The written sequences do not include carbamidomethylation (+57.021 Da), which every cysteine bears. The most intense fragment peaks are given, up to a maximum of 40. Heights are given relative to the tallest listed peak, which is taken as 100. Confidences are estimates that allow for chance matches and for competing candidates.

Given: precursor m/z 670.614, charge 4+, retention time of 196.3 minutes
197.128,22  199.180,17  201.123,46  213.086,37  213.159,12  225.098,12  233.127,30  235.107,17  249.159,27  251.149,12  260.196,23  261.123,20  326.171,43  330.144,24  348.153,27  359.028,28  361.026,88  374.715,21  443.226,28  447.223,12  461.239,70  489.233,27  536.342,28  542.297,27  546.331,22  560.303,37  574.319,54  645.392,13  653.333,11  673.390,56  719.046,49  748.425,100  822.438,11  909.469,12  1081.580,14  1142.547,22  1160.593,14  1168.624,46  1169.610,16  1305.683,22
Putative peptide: VPYSLLVTSSDVIHSFSVPDLYIK - good
Modified residues: none
Elemental formula: C126H195N27O37
Explained intensity: 56%
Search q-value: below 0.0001
Measured neutral mass: 2678.427 Da
Residues whose order the peaks leave open: V1-P2, Y3-S4, V7-I13, F16-V18, P19-D20, L21-Y22, I23-K24
Identified fragments: 260.196 is y2, 536.342 is y4, 748.425 is y6, 374.715 is y6^2+, 1081.580 is y9, 1168.624 is y10, 1305.683 is y11, 197.128 is b2, 447.223 is b4, 560.303 is b5, 673.390 is b6, 542.297 is b5-H2O, 645.392 is a6, 326.171 is internal-PDL, 330.144 is internal-PYS-H2O, 348.153 is internal-PYS, 461.239 is internal-PYSL, 489.233 is internal-PDLY, 574.319 is internal-PYSLL

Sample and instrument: Sample from Schistosoma mansoni. Sample conditions: material: male head; time: adult, 45 days after mouse infection; sex: male. Protein cleavage by trypsin.